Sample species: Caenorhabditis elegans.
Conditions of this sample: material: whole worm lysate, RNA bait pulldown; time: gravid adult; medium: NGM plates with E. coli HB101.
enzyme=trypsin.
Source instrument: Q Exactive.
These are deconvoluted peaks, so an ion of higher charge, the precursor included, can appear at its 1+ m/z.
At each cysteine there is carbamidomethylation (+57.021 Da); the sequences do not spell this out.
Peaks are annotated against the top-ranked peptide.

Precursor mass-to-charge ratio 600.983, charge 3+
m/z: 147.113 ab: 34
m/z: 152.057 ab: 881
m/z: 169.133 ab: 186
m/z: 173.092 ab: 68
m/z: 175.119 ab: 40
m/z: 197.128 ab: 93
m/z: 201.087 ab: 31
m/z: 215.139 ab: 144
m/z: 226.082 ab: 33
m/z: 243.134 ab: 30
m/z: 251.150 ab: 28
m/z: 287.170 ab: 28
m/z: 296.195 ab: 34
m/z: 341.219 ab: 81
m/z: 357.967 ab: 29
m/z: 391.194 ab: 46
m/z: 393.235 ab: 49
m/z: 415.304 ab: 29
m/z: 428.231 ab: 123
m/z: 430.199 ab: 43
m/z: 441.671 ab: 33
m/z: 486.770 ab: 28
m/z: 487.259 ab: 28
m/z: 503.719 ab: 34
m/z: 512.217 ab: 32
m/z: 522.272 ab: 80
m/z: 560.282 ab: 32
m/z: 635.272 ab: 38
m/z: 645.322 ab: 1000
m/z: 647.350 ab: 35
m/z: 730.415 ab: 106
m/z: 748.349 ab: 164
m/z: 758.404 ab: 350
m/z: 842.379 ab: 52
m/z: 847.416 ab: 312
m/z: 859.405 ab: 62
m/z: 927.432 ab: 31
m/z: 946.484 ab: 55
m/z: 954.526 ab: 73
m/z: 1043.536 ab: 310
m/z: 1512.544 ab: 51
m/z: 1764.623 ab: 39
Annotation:
| m/z | ion |
|---|---|
| 175.119 | y1 |
| 391.194 | y3 |
| 748.349 | y6 |
| 847.416 | y7 |
| 946.484 | y8 |
| 1043.536 | y9 |
| 522.272 | y9(2+) |
| 393.235 | b3 |
| 645.322 | b5 |
| 758.404 | b6 |
| 428.231 | b7(2+) |
| 954.526 | b8 |
| 730.415 | a6 |
| 169.133 | internal PV-CO |
| 197.128 | internal PV |
| 215.139 | internal IE-CO |
| 243.134 | internal IE |
| 296.195 | internal PVV |
ID: RVHHDIPVVIEDSER
Estimated probability: 99%
Modified residues: none | Elemental formula: C77H125N25O25 | Calculated mass: 1799.9278 Da | Matched intensity: 64% | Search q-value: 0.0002 | Species: Caenorhabditis elegans | Order not fixed by the main ion series: R1-H3, H4-D5, I10-D12, S13-E14